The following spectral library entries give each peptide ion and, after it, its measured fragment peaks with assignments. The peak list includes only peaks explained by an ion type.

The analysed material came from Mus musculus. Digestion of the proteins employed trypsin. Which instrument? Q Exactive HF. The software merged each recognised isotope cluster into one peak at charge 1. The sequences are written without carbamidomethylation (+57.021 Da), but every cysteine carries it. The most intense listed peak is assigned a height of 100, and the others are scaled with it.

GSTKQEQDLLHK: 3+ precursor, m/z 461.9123
101.072 13.6% <Q immonium>
102.056 9.7% <E immonium>
110.072 85.1% <H immonium>
117.067 41.1% <a2>
129.103 100.0% <y1-H2O>
130.087 20.5% <y1-NH3>
145.061 28.2% <b2>
147.113 39.3% <y1>
189.087 4.2% <internal ST>
199.181 31.9% <internal LL-CO>
212.140 14.3% <internal TK-H2O>
227.176 5.2% <internal LL>
228.098 9.1% <b3-H2O>
230.151 23.7% <internal TK>
251.151 26.5% <internal LH>
255.674 12.1% <y4^2>
266.162 27.9% <y2-H2O>
284.173 53.4% <y2>
358.209 10.2% <internal TKQ>
397.257 26.4% <y3>
479.263 9.9% <internal DLLH>
484.254 6.1% <b5-H2O>
502.264 9.8% <b5>
510.341 26.0% <y4>
561.303 6.2% <y9-NH3^2>
569.816 10.3% <y9^2>
613.297 5.1% <b6-H2O>
625.368 49.3% <y5>
631.306 11.7% <b6>
736.399 11.8% <y6-NH3>
753.427 4.6% <y6>
874.393 6.4% <b8>
882.470 7.4% <y7>
993.501 4.1% <y8-NH3>
1010.527 7.2% <y8>
1239.673 15.8% <y10>
Confidence: 99%

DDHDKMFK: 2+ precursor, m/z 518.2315
110.072 41.6% <H immonium>
120.081 21.3% <F immonium>
129.102 100.0% <y1-H2O>
130.086 42.7% <y1-NH3>
147.113 69.6% <y1>
203.066 8.3% <a2>
231.061 3.1% <b2>
253.093 19.6% <internal DH>
276.170 6.7% <y2-H2O>
294.181 34.6% <y2>
350.109 10.4% <b3-H2O>
368.120 15.3% <b3>
375.169 3.4% <internal DKM>
381.188 3.4% <internal HDK>
425.221 12.6% <y3>
451.712 3.5% <y7-H2O^2>
465.136 7.0% <b4-H2O>
483.147 18.8% <b4>
522.237 2.7% <internal DKMF>
553.317 10.1% <y4>
593.231 4.2% <b5-H2O>
611.243 16.2% <b5>
668.343 19.4% <y5>
724.272 17.8% <b6-H2O>
742.282 9.6% <b6>
787.392 6.8% <y6-H2O>
805.402 31.9% <y6>
861.357 5.4% <a7>
889.351 10.5% <b7>
920.429 9.2% <y7>
1035.456 27.2% <parent>
Confidence: 99%

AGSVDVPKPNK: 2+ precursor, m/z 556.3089
101.072 12.9% <a2>
129.066 11.6% <b2>
129.103 75.1% <y1-H2O>
130.087 25.4% <y1-NH3>
147.113 27.8% <y1>
159.113 24.1% <internal SV-CO>
187.108 10.5% <internal SV>
198.088 9.1% <b3-H2O>
212.104 6.6% <internal PN>
216.099 45.8% <b3>
226.156 49.3% <internal PK>
297.157 9.7% <b4-H2O>
302.135 12.1% <internal SVD>
325.224 4.1% <internal VPK>
340.199 6.4% <y3-H2O>
358.210 91.7% <y3>
412.184 15.3% <b5-H2O>
430.194 4.9% <b5>
448.765 4.3% <y8^2>
483.275 4.6% <y9-H2O^2>
583.358 100.0% <y5>
682.426 33.6% <y6>
797.454 56.4% <y7>
896.520 4.5% <y8>
Confidence: 99%

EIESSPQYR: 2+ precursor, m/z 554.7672
102.056 12.4% <a1>
136.076 16.2% <Y immonium>
175.120 44.5% <y1>
215.140 100.0% <a2>
225.124 24.7% <b2-H2O>
243.135 40.1% <b2>
563.296 64.1% <y4>
650.328 21.6% <y5>
737.361 53.0% <y6>
866.403 38.2% <y7>
Confidence: 99%